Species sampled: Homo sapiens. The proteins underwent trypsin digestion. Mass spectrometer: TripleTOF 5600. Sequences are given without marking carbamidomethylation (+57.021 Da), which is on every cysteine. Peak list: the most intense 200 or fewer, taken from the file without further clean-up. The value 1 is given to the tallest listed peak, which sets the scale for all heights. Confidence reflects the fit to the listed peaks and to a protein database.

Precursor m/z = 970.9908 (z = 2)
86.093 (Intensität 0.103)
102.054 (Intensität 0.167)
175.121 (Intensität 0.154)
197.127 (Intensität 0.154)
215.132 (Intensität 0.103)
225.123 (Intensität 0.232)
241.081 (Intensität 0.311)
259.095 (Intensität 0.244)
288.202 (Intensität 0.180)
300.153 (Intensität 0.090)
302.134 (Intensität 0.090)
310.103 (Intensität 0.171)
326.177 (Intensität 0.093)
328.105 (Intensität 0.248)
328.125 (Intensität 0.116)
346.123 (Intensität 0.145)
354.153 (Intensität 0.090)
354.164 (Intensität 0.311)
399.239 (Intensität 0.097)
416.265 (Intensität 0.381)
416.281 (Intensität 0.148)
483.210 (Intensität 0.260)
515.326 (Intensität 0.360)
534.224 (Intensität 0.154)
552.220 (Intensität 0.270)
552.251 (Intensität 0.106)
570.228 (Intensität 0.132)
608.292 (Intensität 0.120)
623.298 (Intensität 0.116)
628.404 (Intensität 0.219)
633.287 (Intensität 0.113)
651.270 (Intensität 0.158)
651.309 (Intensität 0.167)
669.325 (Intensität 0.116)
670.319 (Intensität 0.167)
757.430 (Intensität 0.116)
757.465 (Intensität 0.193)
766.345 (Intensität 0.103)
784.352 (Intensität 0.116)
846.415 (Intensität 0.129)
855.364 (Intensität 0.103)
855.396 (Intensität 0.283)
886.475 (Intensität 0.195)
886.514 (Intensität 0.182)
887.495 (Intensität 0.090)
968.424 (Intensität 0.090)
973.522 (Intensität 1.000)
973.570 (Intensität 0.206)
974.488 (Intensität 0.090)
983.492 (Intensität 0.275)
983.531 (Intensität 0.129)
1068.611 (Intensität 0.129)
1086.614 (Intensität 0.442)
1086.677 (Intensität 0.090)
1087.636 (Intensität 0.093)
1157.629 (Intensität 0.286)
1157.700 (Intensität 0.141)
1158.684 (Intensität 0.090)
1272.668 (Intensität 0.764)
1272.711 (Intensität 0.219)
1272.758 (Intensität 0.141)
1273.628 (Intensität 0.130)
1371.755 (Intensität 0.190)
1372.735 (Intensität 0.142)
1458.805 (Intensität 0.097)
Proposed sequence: [Gln->pyro-Glu]-QLEESVDALSEELVQLR (high)
Calculated mass: 1939.9739 Da; Share of listed intensity explained: 55%; Backbone bonds with an ion: 15 of 16
Annotated peaks: 175.121 is y(1), 288.202 is y(2), 416.265 is y(3), 515.326 is y(4), 628.404 is y(5), 757.465 is y(6), 886.514 is y(7), 973.522 is y(8), 1086.614 is y(9), 1157.629 is y(10), 1272.668 is y(11), 1371.755 is y(12), 1458.805 is y(13), 225.123 is b(2), 354.164 is b(3), 483.210 is b(4), 855.364 is b(8), 399.239 is y(3)-NH3, 1068.611 is y(9)-H2O, 552.220 is b(5)-H2O, 651.309 is b(6)-H2O, 197.127 is a(2), 326.177 is a(3), 300.153 is int(DAL), 302.134 is int(SVD), 346.123 is int(EES), 102.054 is immonium E